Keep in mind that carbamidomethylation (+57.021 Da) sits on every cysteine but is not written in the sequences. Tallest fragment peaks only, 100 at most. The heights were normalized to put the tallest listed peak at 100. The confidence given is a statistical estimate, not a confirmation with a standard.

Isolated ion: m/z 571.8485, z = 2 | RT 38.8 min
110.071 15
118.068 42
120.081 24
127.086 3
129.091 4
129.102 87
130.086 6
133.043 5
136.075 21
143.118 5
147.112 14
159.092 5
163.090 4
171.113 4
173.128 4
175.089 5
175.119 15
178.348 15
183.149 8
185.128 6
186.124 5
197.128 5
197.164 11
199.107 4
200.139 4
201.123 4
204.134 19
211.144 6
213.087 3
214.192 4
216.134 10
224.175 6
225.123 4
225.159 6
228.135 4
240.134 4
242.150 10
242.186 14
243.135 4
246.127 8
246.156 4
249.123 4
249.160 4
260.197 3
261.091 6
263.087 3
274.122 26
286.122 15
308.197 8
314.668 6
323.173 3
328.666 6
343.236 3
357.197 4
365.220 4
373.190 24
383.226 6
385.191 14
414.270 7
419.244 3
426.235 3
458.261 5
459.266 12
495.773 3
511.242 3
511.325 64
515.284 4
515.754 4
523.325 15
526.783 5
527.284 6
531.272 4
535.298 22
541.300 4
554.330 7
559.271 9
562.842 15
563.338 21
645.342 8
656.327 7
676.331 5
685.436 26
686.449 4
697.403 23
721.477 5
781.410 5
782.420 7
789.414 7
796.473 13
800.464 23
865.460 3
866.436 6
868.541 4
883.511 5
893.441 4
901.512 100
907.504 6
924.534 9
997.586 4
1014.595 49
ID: KLTDLLNVAR (99%)
Formula: C50H91N15O15
Precursor error: +0.5 ppm
Backbone bonds with an ion: 7 of 9
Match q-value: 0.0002
Measured neutral mass: 1141.682 Da
Fragment ions: 175.12 y1, 214.19 a2, 224.18 b2-H2O, 225.16 b2-NH3, 242.19 b2, 246.16 y2, 343.24 b3, 458.26 b4, 459.27 y4, 562.84 p-H2O²⁺, 563.34 p-NH3²⁺, 685.44 y6, 800.46 y7, 901.51 y8, 1014.60 y9

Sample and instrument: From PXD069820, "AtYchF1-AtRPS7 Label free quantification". Sampled organism(s): Arabidopsis thaliana. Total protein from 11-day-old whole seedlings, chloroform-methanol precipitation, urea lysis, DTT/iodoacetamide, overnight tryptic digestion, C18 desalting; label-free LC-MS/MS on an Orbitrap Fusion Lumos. Digestion was done with trypsin. The peptide ions were fragmented by HCD; the mass spectrometer was Orbitrap Fusion Lumos.